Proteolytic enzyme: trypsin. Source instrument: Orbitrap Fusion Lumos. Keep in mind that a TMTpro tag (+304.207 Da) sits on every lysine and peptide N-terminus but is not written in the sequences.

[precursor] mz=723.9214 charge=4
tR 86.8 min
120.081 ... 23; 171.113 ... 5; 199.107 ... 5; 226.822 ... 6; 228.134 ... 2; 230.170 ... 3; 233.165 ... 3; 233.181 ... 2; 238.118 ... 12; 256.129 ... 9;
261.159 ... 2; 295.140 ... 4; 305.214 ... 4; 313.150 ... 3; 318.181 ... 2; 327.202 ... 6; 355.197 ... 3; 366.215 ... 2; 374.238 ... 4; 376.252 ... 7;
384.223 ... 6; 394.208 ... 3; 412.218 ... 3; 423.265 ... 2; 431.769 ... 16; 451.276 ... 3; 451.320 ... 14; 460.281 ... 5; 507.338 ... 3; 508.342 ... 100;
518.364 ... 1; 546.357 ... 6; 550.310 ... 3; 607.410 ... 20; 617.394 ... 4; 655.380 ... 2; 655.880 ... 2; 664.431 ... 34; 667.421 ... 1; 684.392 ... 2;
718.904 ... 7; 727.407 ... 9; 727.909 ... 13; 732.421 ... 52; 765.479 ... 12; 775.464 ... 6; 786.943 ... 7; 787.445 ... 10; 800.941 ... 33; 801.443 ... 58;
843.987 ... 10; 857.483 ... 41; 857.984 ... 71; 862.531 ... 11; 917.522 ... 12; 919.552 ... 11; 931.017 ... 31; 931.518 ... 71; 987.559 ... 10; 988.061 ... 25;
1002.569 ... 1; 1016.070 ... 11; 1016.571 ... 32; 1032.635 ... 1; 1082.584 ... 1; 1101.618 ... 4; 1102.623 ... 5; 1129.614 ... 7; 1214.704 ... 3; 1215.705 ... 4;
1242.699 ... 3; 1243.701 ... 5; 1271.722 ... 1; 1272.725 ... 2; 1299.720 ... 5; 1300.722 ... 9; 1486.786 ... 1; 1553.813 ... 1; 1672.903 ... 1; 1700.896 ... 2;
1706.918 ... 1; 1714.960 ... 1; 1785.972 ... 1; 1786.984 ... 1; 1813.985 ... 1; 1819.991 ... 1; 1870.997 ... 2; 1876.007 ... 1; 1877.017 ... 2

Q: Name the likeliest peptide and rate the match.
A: {"AGLADPNRPIGSFLFLGPTGVGK": 0.99}

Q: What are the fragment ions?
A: 508.342 (y2+) | 857.984 (b14++ isotope) | 801.443 (b13++ isotope) | 732.421 (b5+) | 857.483 (b14++) | 664.431 (y4+) | 800.941 (b13++) | 931.017 (b15++) | 120.081 (F immonium) | 607.410 (y3+) | 431.769 (y6++) | 451.320 (y1+) | 727.909 (b12++ isotope) | 765.479 (y5+) | 238.118 (internal GPT-H2O) | 862.531 (y6+) | 1016.070 (b17++) | 919.552 (y7+) | 987.559 (b16++) | 256.129 (internal GPT) | 727.407 (b12++) | 376.252 (b1+) | 546.357 (b3+) | 171.113 (internal GL) | 199.107 (internal PT) | 460.281 (y7++) | 305.214 (whole tag) | 617.394 (b4+) | 374.238 (y5-H2O++) | 313.150 (internal GPTG) | 412.218 (internal PTGVG) | 451.276 (y7-H2O++) | 233.165 (internal FL-CO) | 355.197 (internal PIGS) | 550.310 (b8++) | 655.880 (b10++ isotope) | 261.159 (internal FL) | 318.181 (internal FLG) | 655.380 (b10++) | 1082.584 (b8-NH3+) | 518.364 (a3+) | 1032.635 (y8+)